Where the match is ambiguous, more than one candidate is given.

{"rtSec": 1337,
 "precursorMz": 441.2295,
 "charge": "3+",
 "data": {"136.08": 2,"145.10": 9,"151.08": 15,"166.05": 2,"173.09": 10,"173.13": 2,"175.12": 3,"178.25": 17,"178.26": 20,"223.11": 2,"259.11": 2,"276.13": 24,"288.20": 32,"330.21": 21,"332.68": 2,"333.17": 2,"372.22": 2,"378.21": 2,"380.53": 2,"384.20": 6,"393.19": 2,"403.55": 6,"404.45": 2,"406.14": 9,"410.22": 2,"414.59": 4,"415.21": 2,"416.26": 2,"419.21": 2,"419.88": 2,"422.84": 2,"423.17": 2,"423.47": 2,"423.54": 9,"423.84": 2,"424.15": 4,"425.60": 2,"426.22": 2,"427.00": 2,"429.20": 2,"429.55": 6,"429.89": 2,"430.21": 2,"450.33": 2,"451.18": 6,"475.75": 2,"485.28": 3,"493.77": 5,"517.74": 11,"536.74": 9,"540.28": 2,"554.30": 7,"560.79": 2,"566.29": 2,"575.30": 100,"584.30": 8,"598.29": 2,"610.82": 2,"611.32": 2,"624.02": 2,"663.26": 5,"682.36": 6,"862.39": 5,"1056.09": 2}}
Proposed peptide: TAYDPDKKDLR
Posterior probability: 99%
Mods: none | Error: -0.5 ppm | Bond coverage: 7 of 10 | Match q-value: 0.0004 | Organism: Homo sapiens | Neutral mass: 1320.667 Da
Explained peaks:
- y1, 175.12
- y2, 288.20
- y5++, 330.21
- y8++, 493.77
- y9++, 575.30
- y10++, 610.82
- b2, 173.09
- b4, 451.18
- b6, 663.26
- b9++, 517.74
- y9-H2O++, 566.29
- a2, 145.10
- DKK internal, 372.22
- PDKKD internal, 584.30
- immonium Y, 136.08
- y10++ 13C, 611.32

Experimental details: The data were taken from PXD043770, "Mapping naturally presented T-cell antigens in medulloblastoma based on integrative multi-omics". The sample material stems from Homo sapiens. Measurement was carried out with no protease digestion. Acquisition details: instrument Orbitrap Fusion Lumos, fragmentation CID.